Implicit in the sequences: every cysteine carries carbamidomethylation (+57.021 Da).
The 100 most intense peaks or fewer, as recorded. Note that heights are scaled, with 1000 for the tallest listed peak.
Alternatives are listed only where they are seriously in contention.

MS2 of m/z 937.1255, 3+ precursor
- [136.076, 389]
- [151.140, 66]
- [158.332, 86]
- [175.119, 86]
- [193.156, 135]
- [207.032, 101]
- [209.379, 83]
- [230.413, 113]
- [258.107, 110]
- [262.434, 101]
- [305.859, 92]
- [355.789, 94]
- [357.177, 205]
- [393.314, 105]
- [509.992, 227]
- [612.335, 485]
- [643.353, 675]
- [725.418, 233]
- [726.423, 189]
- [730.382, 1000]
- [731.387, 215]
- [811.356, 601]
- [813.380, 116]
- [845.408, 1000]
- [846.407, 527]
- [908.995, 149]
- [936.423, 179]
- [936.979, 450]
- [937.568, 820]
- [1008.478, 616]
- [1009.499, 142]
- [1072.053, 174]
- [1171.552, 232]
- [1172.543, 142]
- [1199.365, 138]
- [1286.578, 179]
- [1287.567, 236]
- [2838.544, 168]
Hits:
1. VEQIAAIAQELNELDYYDSPSVNAR via the M+1 peak (prob. 70%)
2. VEQIAAIAQELN[Deamidated]ELDYYDSPSVNAR (prob. 10%)
3. VEQIAAIAQ[Deamidated]ELNELDYYDSPSVNAR (prob. 5%)
Marked peaks for the leading candidate:
y7	730.382
y8	845.408
y6	643.353
y9	1008.478
y8 M+1	846.407
b6	612.335
imm Y	136.076
b7	725.418
y10	1171.552
y7 M+1	731.387
b3	357.177
b7 M+1	726.423
y11	1286.578
int. EQ	258.107
y1	175.119

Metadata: Taxon: Homo sapiens. The digest was prepared with trypsin. Fragmentation was carried out by HCD.